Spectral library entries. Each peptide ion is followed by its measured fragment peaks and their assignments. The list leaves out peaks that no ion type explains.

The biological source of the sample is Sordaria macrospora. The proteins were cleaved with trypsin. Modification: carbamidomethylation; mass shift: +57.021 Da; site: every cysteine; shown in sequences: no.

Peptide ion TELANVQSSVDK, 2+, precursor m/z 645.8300
mz[101.071]=0.03 imm. Q
mz[102.055]=0.03 imm. E
mz[129.102]=0.06 y1-H2O
mz[130.086]=0.02 y1-NH3
mz[147.113]=0.06 y1
mz[157.134]=0.06 int LA-CO
mz[185.128]=0.09 int LA
mz[186.088]=0.01 int AN
mz[203.102]=0.61 a2
mz[213.087]=0.01 b2-H2O
mz[215.139]=0.05 int EL-CO
mz[231.097]=1.00 b2
mz[243.134]=0.01 int EL
mz[262.139]=0.10 y2
mz[299.171]=0.07 int LAN
mz[326.172]=0.04 b3-H2O
mz[344.180]=0.24 b3
mz[361.208]=0.04 y3
mz[398.236]=0.02 int LANV
mz[448.243]=0.08 y4
mz[512.233]=0.07 b5-NH3
mz[535.273]=0.25 y5
mz[611.305]=0.03 b6-NH3
mz[628.324]=0.03 b6
mz[663.331]=0.32 y6
mz[762.398]=0.22 y7
mz[859.409]=0.05 y8-NH3
mz[876.444]=0.53 y8
mz[930.450]=0.03 b9
mz[947.473]=0.75 y9
mz[1043.532]=0.03 y10-NH3
mz[1060.561]=0.50 y10
Assignment confidence: 99%

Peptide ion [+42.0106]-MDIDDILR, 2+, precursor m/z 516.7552
mz[88.040]=0.04 imm. D
mz[104.053]=0.32 imm. M
mz[146.063]=0.62 a1
mz[174.058]=0.53 b1
mz[175.119]=0.28 y1
mz[201.123]=0.49 int DI-CO
mz[229.118]=0.10 int DI
mz[271.177]=0.03 y2-NH3
mz[288.202]=0.05 y2
mz[289.086]=0.21 b2
mz[344.145]=0.06 int DID
mz[374.172]=0.05 a3
mz[401.287]=0.27 y3
mz[459.168]=0.04 int DIDD
mz[631.340]=1.00 y5
mz[744.419]=0.30 y6
mz[859.455]=0.58 y7
Assignment confidence: 99%

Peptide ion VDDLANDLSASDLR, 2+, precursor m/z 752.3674
mz[175.119]=0.12 y1
mz[185.127]=0.05 int LA
mz[186.088]=0.01 int AN
mz[187.108]=0.07 a2
mz[201.123]=0.13 int LS
mz[215.102]=0.14 b2
mz[229.118]=0.12 int DL
mz[231.060]=0.02 int DD
mz[288.202]=0.66 y2
mz[300.156]=0.07 int DLA
mz[301.113]=0.04 int AND
mz[312.117]=0.02 b3-H2O
mz[316.149]=0.04 int DLS
mz[330.129]=0.85 b3
mz[343.160]=0.03 int NDL
mz[344.145]=0.19 int DDL
mz[403.231]=0.04 y3
mz[415.180]=0.13 int DDLA
mz[443.215]=0.07 b4
mz[486.256]=0.02 a5
mz[490.261]=0.10 y4
mz[496.237]=0.02 b5-H2O
mz[514.248]=0.06 b5
mz[561.298]=0.21 y5
mz[611.269]=0.02 b6-NH3
mz[628.290]=0.02 b6
mz[648.330]=0.61 y6
mz[726.290]=0.03 b7-NH3
mz[743.313]=0.02 b7
mz[761.415]=0.53 y7
mz[876.444]=0.42 y8
mz[972.475]=0.04 y9-H2O
mz[973.462]=0.09 y9-NH3
mz[990.483]=0.99 y9
mz[1044.484]=0.08 y10-NH3
mz[1061.517]=1.00 y10
mz[1174.605]=0.14 y11
mz[1289.631]=0.12 y12
mz[1404.644]=0.09 y13
Assignment confidence: 99%